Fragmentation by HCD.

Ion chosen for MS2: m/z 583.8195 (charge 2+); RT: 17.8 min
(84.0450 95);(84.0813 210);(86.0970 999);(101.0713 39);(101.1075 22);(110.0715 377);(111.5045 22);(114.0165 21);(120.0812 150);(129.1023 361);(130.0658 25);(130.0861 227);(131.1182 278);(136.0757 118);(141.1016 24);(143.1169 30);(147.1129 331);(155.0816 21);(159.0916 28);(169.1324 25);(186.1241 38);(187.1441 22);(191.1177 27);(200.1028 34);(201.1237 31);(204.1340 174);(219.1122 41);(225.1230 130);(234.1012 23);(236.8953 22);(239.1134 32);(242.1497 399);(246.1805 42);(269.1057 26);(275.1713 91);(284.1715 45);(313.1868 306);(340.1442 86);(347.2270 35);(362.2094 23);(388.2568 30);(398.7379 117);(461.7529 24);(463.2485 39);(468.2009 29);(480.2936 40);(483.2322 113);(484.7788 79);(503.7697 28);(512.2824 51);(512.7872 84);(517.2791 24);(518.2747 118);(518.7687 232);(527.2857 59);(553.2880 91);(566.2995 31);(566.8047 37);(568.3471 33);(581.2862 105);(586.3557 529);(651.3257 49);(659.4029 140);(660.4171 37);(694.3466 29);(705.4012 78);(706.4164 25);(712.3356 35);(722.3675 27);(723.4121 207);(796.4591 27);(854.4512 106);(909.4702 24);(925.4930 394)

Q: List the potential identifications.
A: IQAMHPTLAGK - confident, 99%

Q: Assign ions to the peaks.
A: {"84.0450": "imm. Q-NH3", "84.0813": "imm. K-NH3", "86.0970": "imm. L/I", "101.0713": "imm. Q", "101.1075": "imm. K", "110.0715": "imm. H", "129.1023": "y1-H2O", "130.0861": "y1-NH3", "147.1129": "y1", "186.1241": "y2-H2O", "200.1028": "int(QA)", "204.1340": "y2", "225.1230": "b2-NH3", "242.1497": "b2", "269.1057": "int(MH)", "275.1713": "y3", "313.1868": "b3", "340.1442": "int(AMH)", "362.2094": "y7++", "388.2568": "y4", "463.2485": "y9++", "468.2009": "int(QAMH)", "518.2747": "y10-H2O++", "518.7687": "y10-NH3++", "553.2880": "a5", "568.3471": "y6-H2O", "581.2862": "b5", "586.3557": "y6", "705.4012": "y7-H2O", "723.4121": "y7", "854.4512": "y8", "925.4930": "y9"}

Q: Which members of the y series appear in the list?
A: y1, y2, y3, y4, y6, y7, y8 and y9.

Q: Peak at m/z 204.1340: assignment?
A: The peak at m/z 204.1340 is assigned to y2, which represents the last 2 residues (GK), charge 1+.

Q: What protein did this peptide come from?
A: Polyadenylate-binding protein 1 (PABPC1, P11940), residues 570 to 580; number of other genes with the same peptide: 1.

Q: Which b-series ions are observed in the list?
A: b2, b3 and b5.